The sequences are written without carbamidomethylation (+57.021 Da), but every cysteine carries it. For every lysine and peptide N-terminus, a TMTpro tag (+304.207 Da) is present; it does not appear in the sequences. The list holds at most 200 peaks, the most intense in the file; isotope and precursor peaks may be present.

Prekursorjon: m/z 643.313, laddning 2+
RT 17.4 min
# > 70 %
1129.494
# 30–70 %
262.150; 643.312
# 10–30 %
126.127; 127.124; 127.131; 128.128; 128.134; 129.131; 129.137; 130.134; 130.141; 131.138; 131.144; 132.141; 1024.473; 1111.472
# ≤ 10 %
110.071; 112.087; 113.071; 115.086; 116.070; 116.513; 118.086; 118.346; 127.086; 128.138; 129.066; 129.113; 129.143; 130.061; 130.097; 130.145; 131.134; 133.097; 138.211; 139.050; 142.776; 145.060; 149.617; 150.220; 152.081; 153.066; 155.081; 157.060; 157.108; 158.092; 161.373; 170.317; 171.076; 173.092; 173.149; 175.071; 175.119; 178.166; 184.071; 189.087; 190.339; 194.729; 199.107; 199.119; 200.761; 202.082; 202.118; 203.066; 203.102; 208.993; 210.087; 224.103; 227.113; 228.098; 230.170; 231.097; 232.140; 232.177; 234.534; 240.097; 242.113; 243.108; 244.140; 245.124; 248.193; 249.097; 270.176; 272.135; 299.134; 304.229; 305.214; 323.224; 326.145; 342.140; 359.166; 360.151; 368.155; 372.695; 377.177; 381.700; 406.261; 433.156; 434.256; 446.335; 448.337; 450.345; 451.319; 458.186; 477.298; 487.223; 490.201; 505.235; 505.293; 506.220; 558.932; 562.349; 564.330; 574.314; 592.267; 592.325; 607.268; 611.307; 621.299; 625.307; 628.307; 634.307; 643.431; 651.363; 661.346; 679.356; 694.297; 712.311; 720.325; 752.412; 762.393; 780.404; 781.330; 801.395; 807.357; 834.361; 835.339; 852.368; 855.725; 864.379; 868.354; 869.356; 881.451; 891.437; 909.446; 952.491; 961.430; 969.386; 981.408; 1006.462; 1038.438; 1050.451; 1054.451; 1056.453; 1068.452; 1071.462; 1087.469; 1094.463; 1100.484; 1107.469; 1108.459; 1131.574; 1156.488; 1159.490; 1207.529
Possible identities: {"EASSTEDSR": 0.99}
Chemical formula: C44[13C]7H85N13[15N]2O23
Intensity explained: 67%
Backbone bonds with an ion: 8 of 8
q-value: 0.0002
Source protein: Serine/threonine-protein kinase LMTK2 (Lmtk2, Q3TYD6)
Protein's organism: Mus musculus
Observed mass: 1284.611 Da
Ion assignments: 175.119 [y1] | 262.150 [y2] | 377.177 [y3] | 506.220 [y4] | 607.268 [y5] | 694.297 [y6] | 781.330 [y7] | 852.368 [y8] | 434.256 [b1] | 505.293 [b2] | 592.325 [b3] | 679.356 [b4] | 780.404 [b5] | 909.446 [b6] | 1024.473 [b7] | 157.108 [y1-H2O] | 158.092 [y1-NH3] | 244.140 [y2-H2O] | 245.124 [y2-NH3] | 359.166 [y3-H2O] | 360.151 [y3-NH3] | 834.361 [y8-H2O] | 835.339 [y8-NH3] | 574.314 [b3-H2O] | 661.346 [b4-H2O] | 762.393 [b5-H2O] | 891.437 [b6-H2O] | 1006.462 [b7-H2O] | 406.261 [a1] | 477.298 [a2] | 564.330 [a3] | 651.363 [a4] | 752.412 [a5] | 881.451 [a6] | 634.307 [precursor-H2O++] | 643.312 [precursor++] | 157.060 [SS-H2O internal] | 171.076 [ST-H2O internal] | 175.071 [SS internal] | 189.087 [ST internal] | 203.066 [DS internal] | 203.102 [TE-CO internal] | 231.097 [TE internal] | 433.156 [STED internal] | 112.087 [R-NH3 immonium] | 129.113 [R immonium] | 305.214 [cleaved tag] | 126.127 [tag reporter] | 127.124 [tag reporter] | 127.131 [tag reporter] | 128.128 [tag reporter] | 128.134 [tag reporter] | 128.138 [tag reporter] | 129.131 [tag reporter] | 129.137 [tag reporter] | 129.143 [tag reporter] | 130.134 [tag reporter] | 130.141 [tag reporter] | 130.145 [tag reporter] | 131.134 [tag reporter] | 131.138 [tag reporter] | 131.144 [tag reporter] | 132.141 [tag reporter]

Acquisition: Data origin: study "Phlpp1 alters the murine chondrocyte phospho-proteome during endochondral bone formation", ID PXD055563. Species: Mus musculus. Conditions of this sample: material: chondrocytes; extract: total protein (unenriched); fraction: 03. The proteins underwent trypsin digestion. Spectrometer: Orbitrap Fusion Lumos.